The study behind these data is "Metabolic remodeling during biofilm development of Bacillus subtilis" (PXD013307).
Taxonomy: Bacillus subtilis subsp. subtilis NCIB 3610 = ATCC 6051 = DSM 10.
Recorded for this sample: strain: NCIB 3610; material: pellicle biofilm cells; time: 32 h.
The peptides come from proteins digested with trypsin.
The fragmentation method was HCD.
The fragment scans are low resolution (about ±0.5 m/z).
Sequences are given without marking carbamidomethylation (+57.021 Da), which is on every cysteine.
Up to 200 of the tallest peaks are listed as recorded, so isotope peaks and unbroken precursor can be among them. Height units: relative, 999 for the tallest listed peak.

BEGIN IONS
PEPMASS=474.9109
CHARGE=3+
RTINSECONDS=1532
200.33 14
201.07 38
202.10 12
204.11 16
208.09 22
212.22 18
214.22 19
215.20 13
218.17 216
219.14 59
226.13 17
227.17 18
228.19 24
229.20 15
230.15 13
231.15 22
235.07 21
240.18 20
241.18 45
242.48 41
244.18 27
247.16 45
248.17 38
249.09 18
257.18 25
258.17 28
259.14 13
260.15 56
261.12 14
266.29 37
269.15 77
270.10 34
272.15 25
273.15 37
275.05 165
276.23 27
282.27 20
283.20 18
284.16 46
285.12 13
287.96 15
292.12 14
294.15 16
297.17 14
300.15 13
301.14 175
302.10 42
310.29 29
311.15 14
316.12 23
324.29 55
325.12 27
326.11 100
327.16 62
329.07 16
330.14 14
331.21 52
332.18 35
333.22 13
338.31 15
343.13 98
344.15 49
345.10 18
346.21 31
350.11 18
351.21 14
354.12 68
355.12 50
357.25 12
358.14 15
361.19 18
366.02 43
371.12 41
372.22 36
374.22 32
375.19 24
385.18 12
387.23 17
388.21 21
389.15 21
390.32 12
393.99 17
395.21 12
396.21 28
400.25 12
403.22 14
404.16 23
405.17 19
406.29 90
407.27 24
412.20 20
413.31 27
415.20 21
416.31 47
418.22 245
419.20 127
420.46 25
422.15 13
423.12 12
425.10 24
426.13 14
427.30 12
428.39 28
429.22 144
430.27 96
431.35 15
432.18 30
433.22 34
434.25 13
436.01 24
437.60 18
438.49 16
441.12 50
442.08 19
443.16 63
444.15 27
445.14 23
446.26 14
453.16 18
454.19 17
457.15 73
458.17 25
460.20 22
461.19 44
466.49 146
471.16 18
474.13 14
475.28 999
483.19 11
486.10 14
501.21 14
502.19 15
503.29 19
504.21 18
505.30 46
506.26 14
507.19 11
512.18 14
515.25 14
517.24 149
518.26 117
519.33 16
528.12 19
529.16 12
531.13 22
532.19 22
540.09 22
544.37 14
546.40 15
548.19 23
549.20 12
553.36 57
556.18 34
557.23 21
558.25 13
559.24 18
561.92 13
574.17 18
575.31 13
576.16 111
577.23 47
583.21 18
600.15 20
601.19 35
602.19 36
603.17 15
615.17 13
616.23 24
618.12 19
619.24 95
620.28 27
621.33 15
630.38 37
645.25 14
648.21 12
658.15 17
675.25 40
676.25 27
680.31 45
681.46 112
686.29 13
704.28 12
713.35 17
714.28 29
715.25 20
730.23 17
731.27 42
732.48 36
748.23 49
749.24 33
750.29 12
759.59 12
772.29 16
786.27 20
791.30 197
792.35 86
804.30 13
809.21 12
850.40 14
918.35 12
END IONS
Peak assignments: 275.05 is y2+ +KK | 406.29 is y3+ +M | 505.30 is y4+ +V | 619.24 is y5+ +N | 310.29 is y5++ | 748.23 is y6+ +E | 301.14 is b2+ +YH | 429.22 is b3+ +Q | 576.16 is b4+ +F | 675.25 is b5+ +V | 804.30 is b6+ +E | 918.35 is b7+ +N | 407.27 is y3+ isotope | 506.26 is y4+ isotope | 577.23 is b4+ isotope | 620.28 is y5+ isotope
Top hit: YHQFVENVMKK
Posterior probability: 99%
Chemical formula: C65H99N17O17S
Theoretical neutral mass: 1421.7126 Da
Mass error: -1.2 ppm
Explained intensity: 14%
Bonds covered: 8 of 10
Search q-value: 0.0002